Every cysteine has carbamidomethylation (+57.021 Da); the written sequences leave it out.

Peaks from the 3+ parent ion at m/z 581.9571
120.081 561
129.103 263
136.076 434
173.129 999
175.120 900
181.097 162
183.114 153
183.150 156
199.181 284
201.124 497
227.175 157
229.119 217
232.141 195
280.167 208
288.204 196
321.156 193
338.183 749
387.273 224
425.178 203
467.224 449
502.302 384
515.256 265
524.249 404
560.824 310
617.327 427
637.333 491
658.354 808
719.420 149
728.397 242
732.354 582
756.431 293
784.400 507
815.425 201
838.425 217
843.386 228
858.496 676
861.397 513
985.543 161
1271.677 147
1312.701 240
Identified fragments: 175.12 (y1 +R); 288.20 (y2 +I); 387.27 (y3 +V); 502.30 (y4 +D); 617.33 (y5 +D); 732.35 (y6 +D); 861.40 (y7 +E); 425.18 (b4); 524.25 (b5 +V); 637.33 (b6 +L); 784.40 (b7 +F); 843.39 (y7-H2O); 338.18 (internal THV); 120.08 (immonium F)
Peptide candidates:
  ADTHVLFVEDDDVIR (99%)
Modified residues: none
Chemical formula: C76H118N20O27
Theoretical neutral mass: 1742.8475 Da
Matched intensity: 44%
Cleavages seen: 11 of 14
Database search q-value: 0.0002

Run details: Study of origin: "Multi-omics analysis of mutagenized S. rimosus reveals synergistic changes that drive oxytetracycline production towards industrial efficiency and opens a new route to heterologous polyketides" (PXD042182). The origin of the sample is Streptomyces rimosus subsp. rimosus. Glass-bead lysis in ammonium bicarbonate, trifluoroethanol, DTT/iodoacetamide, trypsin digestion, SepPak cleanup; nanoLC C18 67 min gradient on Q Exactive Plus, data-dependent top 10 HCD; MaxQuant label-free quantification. The sample: material: cells. Digestion protease: trypsin. Fragments with a clear isotope pattern were recalculated as singly charged ions.